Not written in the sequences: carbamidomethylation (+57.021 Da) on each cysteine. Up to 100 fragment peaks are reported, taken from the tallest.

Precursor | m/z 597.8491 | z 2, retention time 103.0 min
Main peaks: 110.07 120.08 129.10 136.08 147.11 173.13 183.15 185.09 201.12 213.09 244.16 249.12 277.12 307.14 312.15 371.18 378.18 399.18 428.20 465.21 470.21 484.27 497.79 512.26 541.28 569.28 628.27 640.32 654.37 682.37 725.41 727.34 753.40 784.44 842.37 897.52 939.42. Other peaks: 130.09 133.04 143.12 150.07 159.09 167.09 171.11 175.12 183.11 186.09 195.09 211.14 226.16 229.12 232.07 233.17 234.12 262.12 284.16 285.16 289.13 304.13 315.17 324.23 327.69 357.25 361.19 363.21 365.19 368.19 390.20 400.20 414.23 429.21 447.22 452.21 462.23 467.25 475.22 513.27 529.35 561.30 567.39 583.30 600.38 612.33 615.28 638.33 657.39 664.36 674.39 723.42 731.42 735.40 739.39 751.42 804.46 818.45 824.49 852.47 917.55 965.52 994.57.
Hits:
1. SIPLGCPLLPK | firm
Mods: only the fixed ones
Formula: C55H95N13O14S
Calculated mass: 1193.6842 Da
Precursor error: -0.5 ppm
Share of listed intensity explained: 19%
Bonds covered: 7 of 10
Protein's organism: Mus musculus
Annotated peaks: 129.10: y1-H2O+, 130.09: y1-NH3+, 133.04: immonium C(cam), 147.11: y1+, 173.13: a2+, 183.11: b2-H2O+, 201.12: b2+, 226.16: y2-H2O+, 244.16: y2+, 357.25: y3+, 497.79: y9++, 567.39: y5+, 784.44: y7+, 897.52: y8+, 994.57: y9+
Another precursor seems to contribute: GFGHIGIAVPDVYSACK, 3+, precursor 597.63. Ions: 262.12: b3+, 307.14: y2+, 378.18: y3+, 399.18: b4+, 465.21: y4+, 512.26: b5+, 569.28: b6+, 628.27: y5+, 682.37: b7+, 727.34: y6+, 753.40: b8+, 842.37: y7+, 852.47: b9+, 939.42: y8+

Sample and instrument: In terms of species, the sample is from Mus musculus. Peptides were produced with trypsin as the protease. Mass spectrometer Orbitrap Exploris 480, fragmentation HCD.